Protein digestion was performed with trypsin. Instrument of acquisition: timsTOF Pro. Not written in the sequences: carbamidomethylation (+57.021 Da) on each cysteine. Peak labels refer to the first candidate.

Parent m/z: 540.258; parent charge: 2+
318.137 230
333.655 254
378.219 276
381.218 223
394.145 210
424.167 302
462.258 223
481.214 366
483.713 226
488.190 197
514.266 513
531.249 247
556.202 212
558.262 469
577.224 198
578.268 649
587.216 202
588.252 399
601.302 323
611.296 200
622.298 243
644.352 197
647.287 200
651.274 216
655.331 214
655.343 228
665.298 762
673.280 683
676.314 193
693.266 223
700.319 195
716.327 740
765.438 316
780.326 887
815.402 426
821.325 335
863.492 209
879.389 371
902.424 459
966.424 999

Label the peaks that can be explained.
[(483.713, "y8^2+"), (531.249, "p-H2O^2+"), (578.268, "y4"), (601.302, "y5-CH4SO"), (647.287, "y5-H2O"), (665.298, "y5"), (716.327, "y6-CH4SO"), (780.326, "y6"), (879.389, "y7"), (902.424, "y8-CH4SO"), (966.424, "y8")]

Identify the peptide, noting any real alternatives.
LSVDSHFM(ox)K
Confidence in the match: 99%

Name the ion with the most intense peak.
Assignment for m/z 966.424: y8, i.e. the last 8 residues (SVDSHFMK), charge 1+.

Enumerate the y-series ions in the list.
y4, y5, y6, y7 and y8.

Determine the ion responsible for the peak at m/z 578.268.
What appears at m/z 578.268 is y4, namely the last 4 residues (HFMK), charge 1+.

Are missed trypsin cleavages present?
There are none.